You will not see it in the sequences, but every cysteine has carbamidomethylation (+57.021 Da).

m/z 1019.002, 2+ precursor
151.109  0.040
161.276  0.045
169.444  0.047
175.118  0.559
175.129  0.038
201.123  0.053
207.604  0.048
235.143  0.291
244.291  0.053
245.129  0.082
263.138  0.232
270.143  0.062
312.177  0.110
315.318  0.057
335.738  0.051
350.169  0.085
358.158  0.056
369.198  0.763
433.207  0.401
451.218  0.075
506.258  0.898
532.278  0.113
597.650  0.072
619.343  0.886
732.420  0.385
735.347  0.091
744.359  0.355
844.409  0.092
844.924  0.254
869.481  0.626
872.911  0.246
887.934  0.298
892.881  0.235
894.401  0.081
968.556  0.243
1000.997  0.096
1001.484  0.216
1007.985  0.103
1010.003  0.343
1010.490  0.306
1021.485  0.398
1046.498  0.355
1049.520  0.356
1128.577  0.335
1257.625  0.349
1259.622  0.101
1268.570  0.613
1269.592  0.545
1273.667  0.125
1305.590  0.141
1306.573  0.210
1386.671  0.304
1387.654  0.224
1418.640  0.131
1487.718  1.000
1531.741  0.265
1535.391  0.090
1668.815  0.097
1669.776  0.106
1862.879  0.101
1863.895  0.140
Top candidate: VYSTVTEECVHILHGHR (confident, 99%)
Mods: only the fixed ones
Molecular formula: C88H137N27O27S
Calculated monoisotopic mass: 2035.9898 Da
Intensity explained: 67%
Backbone bonds with an ion: 15 of 16
Source protein: WD repeat-containing protein 75 (WDR75, Q8IWA0)
Residues: 41-57
Taxon: Homo sapiens
Precursor neutral mass: 2035.989 Da
Ions assigned: {"175.118": "y1", "201.123": "TV internal", "235.143": "a2", "245.129": "b2-H2O", "263.138": "b2", "312.177": "y2", "350.169": "b3", "369.198": "y3", "433.207": "b4-H2O", "451.218": "b4", "506.258": "y4", "532.278": "b5-H2O", "619.343": "y5", "732.420": "y6", "735.347": "y12-H2O(2+)", "744.359": "y12(2+)", "844.409": "y14(2+)", "869.481": "y7", "887.934": "y15(2+)", "968.556": "y8", "1010.003": "precursor-H2O(2+)", "1010.490": "precursor-NH3(2+)", "1128.577": "y9", "1257.625": "y10", "1305.590": "b11", "1386.671": "y11", "1418.640": "b12", "1487.718": "y12", "1531.741": "b13", "1668.815": "b14", "1862.879": "b16", "1863.895": "b16+i"}

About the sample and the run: The origin of the sample is Homo sapiens. Sample conditions: strain: K562; treatment: none (nuclear proteome); extract: nuclear extract, FASP digest; method: label-free, SAX fractionation; fraction: SAX pH 6. The proteins had been digested by trypsin. Fragmentation | HCD.